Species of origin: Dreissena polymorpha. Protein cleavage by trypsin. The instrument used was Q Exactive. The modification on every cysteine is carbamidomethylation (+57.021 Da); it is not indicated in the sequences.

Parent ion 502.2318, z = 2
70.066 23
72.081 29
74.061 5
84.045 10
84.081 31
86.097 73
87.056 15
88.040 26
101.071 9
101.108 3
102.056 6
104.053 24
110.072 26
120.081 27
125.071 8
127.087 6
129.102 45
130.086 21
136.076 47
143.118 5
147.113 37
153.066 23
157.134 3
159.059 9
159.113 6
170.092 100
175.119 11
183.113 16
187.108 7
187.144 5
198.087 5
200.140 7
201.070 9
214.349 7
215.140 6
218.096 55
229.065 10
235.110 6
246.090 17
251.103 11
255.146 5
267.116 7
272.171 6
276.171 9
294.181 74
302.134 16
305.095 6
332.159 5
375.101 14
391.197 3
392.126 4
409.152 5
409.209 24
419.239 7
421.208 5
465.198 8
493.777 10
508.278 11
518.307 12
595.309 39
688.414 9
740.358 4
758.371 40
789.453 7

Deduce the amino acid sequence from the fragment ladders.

In neutral form, the 2+ precursor at m/z 502.2318 has a mass of 1002.449 Da.

The y ions, taken from the C-terminus, build up from water plus a proton (19.018):
y1 147.113: +128.095 = K
y2 294.181: +147.068 = F
y3 409.209: +115.028 = D
y4 508.278: +99.069 = V
y5 595.309: +87.031 = S
y6 758.371: +163.062 = Y
Subtract the last y ion from the whole peptide (MH+): 245.09 = a gap, perhaps M + N

b-ion series, N-terminus onward, starting at 1.007 (a proton):
b2 246.090: +245.083 = a gap, perhaps M + N
b3 409.152: +163.062 = Y

Together the steps give [245.083 Da]YSVDFK, with each open stretch written as its mass.

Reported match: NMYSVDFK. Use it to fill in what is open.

The gap of 245.083 is NM, calculated 245.083.
Its calculated mass is 1002.448 Da, and the precursor gives 1002.449.

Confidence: near certain
Interpreted peaks:
y1: 147.11
y2: 294.18
y3: 409.21
y4: 508.28
y5: 595.31
y6: 758.37
b2: 246.09
b3: 409.15
y1-H2O: 129.10
y1-NH3: 130.09
y2-H2O: 276.17
y3-H2O: 391.20
y6-H2O: 740.36
b2-NH3: 229.07
b3-NH3: 392.13
a1: 87.06
a2: 218.10
int SV-CO: 159.11
int SV: 187.11
int YS: 251.10
int SVD: 302.13
int YSVD: 465.20
imm. V: 72.08
imm. K-NH3: 84.08
imm. D: 88.04
imm. K: 101.11
imm. M: 104.05
imm. F: 120.08
imm. Y: 136.08